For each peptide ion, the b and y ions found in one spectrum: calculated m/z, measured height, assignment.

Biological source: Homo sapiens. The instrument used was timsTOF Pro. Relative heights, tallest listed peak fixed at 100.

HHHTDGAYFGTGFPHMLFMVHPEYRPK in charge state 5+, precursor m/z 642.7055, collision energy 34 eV
244.17; 10 = y2,
275.13; 27 = b2,
314.63; 26 = b5(2+),
343.14; 28 = b6(2+),
378.66; 49 = b7(2+),
395.22; 28 = y6(2+),
400.27; 4 = y3,
412.18; 15 = b3,
460.19; 43 = b8(2+),
463.75; 38 = y7(2+),
513.23; 10 = b4,
513.28; 24 = y8(2+),
533.73; 32 = b9(2+),
562.24; 12 = b10(2+),
563.33; 21 = y4,
578.80; 27 = y9(2+),
612.76; 33 = b11(2+),
628.26; 28 = b5,
641.27; 24 = b12(2+),
652.33; 15 = y10(2+),
685.28; 24 = b6,
692.37; 14 = y5,
708.88; 10 = y11(2+),
756.32; 100 = b7,
763.33; 30 = b14(2+),
774.40; 18 = y12(2+),
789.43; 93 = y6,
842.93; 12 = y13(2+),
891.45; 42 = y14(2+),
897.38; 24 = b16(2+),
919.38; 23 = b8,
926.48; 47 = y7,
993.50; 12 = y16(2+),
1025.55; 20 = y8,
1027.46; 10 = b18(2+),
1044.02; 22 = y17(2+),
1066.45; 21 = b9,
1072.53; 18 = y18(2+),
1123.47; 19 = b10,
1156.59; 12 = y9,
1303.66; 28 = y10,
1416.75; 5 = y11

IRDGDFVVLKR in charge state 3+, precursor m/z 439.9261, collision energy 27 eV
208.65; 59 = y3(2+),
303.21; 24 = y2,
381.26; 41 = y6(2+),
385.22; 43 = b3,
416.30; 51 = y3,
515.37; 35 = y4,
557.27; 100 = b5,
614.43; 27 = y5,
704.34; 71 = b6,
803.40; 14 = b7,
902.47; 28 = b8

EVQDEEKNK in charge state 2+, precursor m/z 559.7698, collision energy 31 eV
229.12; 36 = b2,
261.16; 100 = y2,
357.18; 74 = b3,
389.25; 68 = y3,
518.29; 61 = y4,
647.34; 78 = y5,
762.36; 84 = y6,
890.42; 38 = y7,
989.49; 41 = y8

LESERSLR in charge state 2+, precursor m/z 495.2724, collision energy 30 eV
243.13; 32 = b2,
288.20; 58 = y2,
330.17; 48 = b3,
459.21; 40 = b4,
531.34; 18 = y4,
615.31; 100 = b5,
660.38; 98 = y5,
747.41; 30 = y6,
815.43; 48 = b7

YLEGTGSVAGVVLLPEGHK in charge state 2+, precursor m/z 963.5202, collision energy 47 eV
341.19; 56 = y3,
406.20; 38 = b3,
564.27; 21 = b5,
567.29; 100 = y5,
621.29; 43 = b6,
680.37; 66 = y6,
708.32; 9 = b7,
793.46; 43 = y7,
807.39; 58 = b8,
892.53; 20 = y8,
991.59; 43 = y9,
1034.52; 41 = b11,
1048.61; 10 = y10,
1119.65; 33 = y11,
1133.58; 33 = b12,
1218.72; 22 = y12,
1246.67; 22 = b13

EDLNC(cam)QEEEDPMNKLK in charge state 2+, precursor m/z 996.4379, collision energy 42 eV
245.08; 49 = b2,
502.33; 22 = y4,
632.23; 57 = b5,
730.43; 61 = y6,
845.45; 35 = y7,
1018.38; 59 = b8,
1262.45; 100 = b10

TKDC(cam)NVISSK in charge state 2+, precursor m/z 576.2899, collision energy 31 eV
234.14; 18 = y2,
321.18; 100 = y3,
434.26; 23 = y4,
718.32; 55 = b6,
807.40; 15 = y7,
831.40; 64 = b7,
918.43; 19 = b8,
1005.47; 17 = b9

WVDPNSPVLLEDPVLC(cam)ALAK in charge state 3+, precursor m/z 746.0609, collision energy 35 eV
286.15; 18 = b2,
331.23; 67 = y3,
401.18; 71 = b3,
402.27; 100 = y4,
436.26; 56 = y8(2+),
493.77; 52 = y9(2+),
562.30; 86 = y5,
675.39; 59 = y6,
699.31; 71 = b6,
774.45; 61 = y7,
796.36; 41 = b7,
871.51; 80 = y8,
895.43; 56 = b8,
918.50; 46 = y17(2+),
976.01; 12 = y18(2+),
986.53; 74 = y9,
1008.51; 56 = b9,
1115.58; 29 = y10,
1121.60; 49 = b10,
1228.66; 35 = y11,
1341.74; 29 = y12

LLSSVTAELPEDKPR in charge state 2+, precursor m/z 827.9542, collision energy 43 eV
227.18; 29 = b2,
272.17; 18 = y2,
314.21; 27 = b3,
400.27; 28 = y3,
401.24; 30 = b4,
500.31; 51 = b5,
515.29; 85 = y4,
601.36; 4 = b6,
644.34; 21 = y5,
672.39; 15 = b7,
741.39; 100 = y6,
801.44; 10 = b8,
854.47; 29 = y7,
914.52; 14 = b9,
983.52; 61 = y8,
1054.55; 21 = y9,
1155.60; 10 = y10,
1254.67; 16 = y11,
1341.70; 11 = y12,
1428.73; 5 = y13

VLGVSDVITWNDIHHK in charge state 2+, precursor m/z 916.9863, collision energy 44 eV
213.16; 86 = b2,
270.18; 61 = b3,
284.17; 13 = y2,
369.25; 78 = b4,
421.23; 100 = y3,
456.28; 35 = b5,
534.31; 20 = y4,
571.31; 69 = b6,
649.34; 37 = y5,
670.38; 45 = b7,
763.38; 34 = y6,
783.46; 21 = b8,
884.51; 45 = b9,
949.46; 57 = y7,
1050.51; 54 = y8,
1163.60; 46 = y9,
1262.66; 10 = y10,
1299.66; 51 = b12,
1377.69; 23 = y11

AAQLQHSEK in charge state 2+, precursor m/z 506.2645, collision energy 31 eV
271.14; 52 = b3,
276.16; 18 = y2,
363.19; 51 = y3,
384.22; 17 = b4,
500.25; 100 = y4,
628.30; 68 = y5,
649.34; 16 = b6,
736.37; 8 = b7,
741.39; 47 = y6,
865.42; 51 = b8,
869.45; 47 = y7

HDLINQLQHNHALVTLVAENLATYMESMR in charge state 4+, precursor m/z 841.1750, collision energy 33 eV
479.26; 63 = b4,
522.23; 57 = y4,
653.27; 64 = y5,
767.90; 83 = b13(2+),
816.34; 100 = y6,
867.96; 60 = b15(2+),
917.39; 33 = y7,
962.51; 27 = b8,
974.03; 30 = b17(2+),
988.42; 31 = y8,
1009.55; 12 = b18(2+),
1074.07; 75 = b19(2+),
1131.09; 94 = b20(2+),
1187.63; 48 = b21(2+),
1215.55; 12 = y10,
1633.86; 12 = b14